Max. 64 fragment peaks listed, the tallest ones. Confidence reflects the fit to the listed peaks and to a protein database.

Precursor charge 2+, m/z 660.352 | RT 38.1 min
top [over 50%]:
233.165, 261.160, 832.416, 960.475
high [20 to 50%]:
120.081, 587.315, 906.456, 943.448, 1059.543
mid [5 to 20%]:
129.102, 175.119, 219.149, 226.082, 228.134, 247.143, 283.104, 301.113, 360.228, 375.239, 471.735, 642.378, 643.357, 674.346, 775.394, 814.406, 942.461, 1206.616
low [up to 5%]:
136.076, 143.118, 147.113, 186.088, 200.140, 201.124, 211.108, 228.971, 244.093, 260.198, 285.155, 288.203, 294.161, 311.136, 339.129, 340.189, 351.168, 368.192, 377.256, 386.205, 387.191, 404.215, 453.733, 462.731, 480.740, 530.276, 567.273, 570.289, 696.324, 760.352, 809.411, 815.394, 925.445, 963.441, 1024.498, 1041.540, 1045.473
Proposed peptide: IFVQGTSPDSIR (near certain, 99%)
PTMs: none
Elemental formula: C58H94N16O19
Theoretical neutral mass: 1318.6881 Da
Intensity explained: 81%
Backbone bonds with an ion: 10 of 11
Residues whose order the peaks leave open: P8-D9
Peak identities: imm. F = 120.081, y1 = 175.119, int QG = 186.088, int VQ-28 = 200.140, int SI = 201.124, int FV-28 = 219.149, int VQ = 228.134, a2 = 233.165, int FV = 247.143, b2 = 261.160, int VQG = 285.155, y2 = 288.203, b3 = 360.228, y3 = 375.239, int VQGT = 386.205, y9-18(2+) = 471.735, y9(2+) = 480.740, y10(2+) = 530.276, y5-17 = 570.289, y5 = 587.315, y6 = 674.346, y7 = 775.394, y8-18 = 814.406, y8-17 = 815.394, y8 = 832.416, y9-18 = 942.461, y9-17 = 943.448, y9 = 960.475, y10-18 = 1041.540, y10 = 1059.543, y11 = 1206.616

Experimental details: Experimental condition: organism: Metallosphaera javensis and Candidatus Micrarchaeota ARM-1; material: whole cells; treatment: co-culture with symbiont ARM-1. The proteins were cleaved with trypsin. Instrument: Orbitrap Exploris 480; fragmentation: HCD.